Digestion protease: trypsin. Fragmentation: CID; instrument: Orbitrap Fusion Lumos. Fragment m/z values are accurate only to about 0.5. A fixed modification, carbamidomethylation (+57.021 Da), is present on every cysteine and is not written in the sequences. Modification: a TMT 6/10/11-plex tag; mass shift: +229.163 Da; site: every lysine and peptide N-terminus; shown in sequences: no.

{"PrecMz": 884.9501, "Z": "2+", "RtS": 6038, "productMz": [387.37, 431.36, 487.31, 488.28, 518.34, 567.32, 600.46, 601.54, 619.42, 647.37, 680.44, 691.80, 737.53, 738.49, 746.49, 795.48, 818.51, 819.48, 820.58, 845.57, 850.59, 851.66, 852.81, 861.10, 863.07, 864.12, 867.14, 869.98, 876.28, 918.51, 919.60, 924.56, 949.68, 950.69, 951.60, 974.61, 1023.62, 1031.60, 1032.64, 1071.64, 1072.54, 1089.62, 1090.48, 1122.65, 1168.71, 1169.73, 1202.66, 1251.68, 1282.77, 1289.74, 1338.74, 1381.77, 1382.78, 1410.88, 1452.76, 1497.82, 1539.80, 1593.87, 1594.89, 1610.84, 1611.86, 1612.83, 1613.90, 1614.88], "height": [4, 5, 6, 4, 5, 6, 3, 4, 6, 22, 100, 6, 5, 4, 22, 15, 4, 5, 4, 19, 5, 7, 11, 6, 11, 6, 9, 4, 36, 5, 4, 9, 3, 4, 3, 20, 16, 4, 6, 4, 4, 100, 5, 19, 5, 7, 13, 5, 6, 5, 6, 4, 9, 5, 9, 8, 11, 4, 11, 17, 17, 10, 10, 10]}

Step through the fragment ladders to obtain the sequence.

Converting the precursor at m/z 884.9501 (2+) to neutral mass gives 1767.886 Da.

y series, reading in from the C-terminus, initial value water plus a proton (19.018):
y 567.32: +548.30 = a gap, left open
y 680.44: +113.12 = L/I
y 795.48: +115.04 = D
y 924.56: +129.08 = E
y 1023.62: +99.06 = V
y 1122.65: +99.03 = V
y 1251.68: +129.03 = E
y 1338.74: +87.06 = S
y 1452.76: +114.02 = N
MH+ - last y ion: 316.13 = S with the terminal +229.16

b ions in order from the N-terminus, measured from a proton (1.007):
b2 431.36: +430.35 = tentatively N + S, after taking off the terminal +229.16, order unknown
b3 518.34: +86.98 = S
b4 647.37: +129.03 = E
b5 746.49: +99.12 = V
b6 845.57: +99.08 = V
b7 974.61: +129.04 = E
b8 1089.62: +115.01 = D
b9 1202.66: +113.04 = L/I
b10 1289.74: +87.08 = S
b 1594.89: +305.15 = a gap, left open
Between the last b ion and the whole peptide (MH+ - H2O): 155.99 = R

These steps get as far as SNSEVVEDLS<305.15>R, leaving the gaps open. Mass does not tell L from I, so L stands for either.

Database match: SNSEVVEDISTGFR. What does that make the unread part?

305.15 Da is TGF, whose residues add up to 305.138.
Calculated mass 1767.884 Da; observed 1767.886 Da.

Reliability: 99%
Annotation: 567.32 y5, 680.44 y6, 795.48 y7, 924.56 y8, 1023.62 y9, 1122.65 y10, 1251.68 y11, 1338.74 y12, 1452.76 y13, 431.36 b2, 518.34 b3, 647.37 b4, 746.49 b5, 845.57 b6, 974.61 b7, 1089.62 b8, 1202.66 b9, 1289.74 b10, 1594.89 b13, 1071.64 b8-H2O, 1072.54 b8-NH3, 619.42 a4, 876.28 p-H2O(2+), 1090.48 b8 13C